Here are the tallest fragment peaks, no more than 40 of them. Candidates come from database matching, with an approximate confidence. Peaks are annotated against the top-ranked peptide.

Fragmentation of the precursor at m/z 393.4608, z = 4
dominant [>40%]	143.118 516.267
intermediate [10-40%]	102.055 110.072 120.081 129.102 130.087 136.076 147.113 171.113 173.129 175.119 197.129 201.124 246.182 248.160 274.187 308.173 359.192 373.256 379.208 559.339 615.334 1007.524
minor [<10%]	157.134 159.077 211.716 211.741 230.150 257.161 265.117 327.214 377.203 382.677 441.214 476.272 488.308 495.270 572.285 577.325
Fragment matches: imm. E 102.055 | imm. H 110.072 | y1-H2O 129.102 | y1-NH3 130.087 | imm. Y 136.076 | y1 147.113 | a2 173.129 | b2 201.124 | y2-H2O 230.150 | y2 248.160 | y3-H2O 359.192 | y3 377.203 | b7-H2O^2+ 382.677 | b8^2+ 441.214 | y4 476.272 | y5 577.325
Sequences that fit: {"VTYHGHSVITVETK": "secure"}
PTMs: none
Elemental formula: C70H111N19O22
Error: -0.6 ppm
Bond coverage: 7 of 13
Protein: UPF0173 metal-dependent hydrolase YtkL (ytkL, Q795U4)
Residues: 3-16
Taxon: Bacillus subtilis
Order not shown by the fragments: V1-T2, Y3-V8

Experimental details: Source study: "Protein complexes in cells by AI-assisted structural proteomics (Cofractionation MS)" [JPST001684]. Biological source: Bacillus subtilis subsp. subtilis str. 168. Experimental condition: strain: 168. The protease used was trypsin. Mass spectrometer: Q Exactive.